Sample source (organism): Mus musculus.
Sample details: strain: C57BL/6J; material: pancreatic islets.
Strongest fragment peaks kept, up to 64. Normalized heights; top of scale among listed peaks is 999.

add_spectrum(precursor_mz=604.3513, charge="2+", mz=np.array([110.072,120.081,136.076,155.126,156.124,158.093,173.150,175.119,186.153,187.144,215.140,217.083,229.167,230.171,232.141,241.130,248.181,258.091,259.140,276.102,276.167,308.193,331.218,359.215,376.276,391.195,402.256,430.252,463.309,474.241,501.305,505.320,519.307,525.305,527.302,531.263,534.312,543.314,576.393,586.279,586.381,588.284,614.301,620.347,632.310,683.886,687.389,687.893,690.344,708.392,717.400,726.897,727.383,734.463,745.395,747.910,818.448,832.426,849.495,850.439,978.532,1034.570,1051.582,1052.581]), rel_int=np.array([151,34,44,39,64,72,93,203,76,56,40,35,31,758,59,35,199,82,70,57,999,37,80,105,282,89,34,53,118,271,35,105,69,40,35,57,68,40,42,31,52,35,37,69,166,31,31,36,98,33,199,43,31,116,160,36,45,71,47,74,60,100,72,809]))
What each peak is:
| m/z | ion |
|---|---|
| 376.28 | y1 |
| 463.31 | y2 |
| 576.39 | y3 |
| 734.46 | y5 |
| 849.50 | y6 |
| 359.22 | b1 |
| 474.24 | b2 |
| 531.26 | b3 |
| 632.31 | b4 |
| 745.40 | b5 |
| 832.43 | b6 |
| 614.30 | b4-H2O |
| 727.38 | b5-H2O |
| 331.22 | a1 |
| 717.40 | a5 |
| 230.17 | whole tag |
Assignment: [+229.1629]-EN[+0.9840]GTLSK[+229.1629]
ID confidence: 99%
Modifications: a TMT 6/10/11-plex tag on the N-terminus, deamidation on N2 and a TMT 6/10/11-plex tag on K7 | Mass error: +1.6 ppm | From protein: Alpha-1-acid glycoprotein 2 (Orm2, P07361) | Measured neutral mass: 1206.688 Da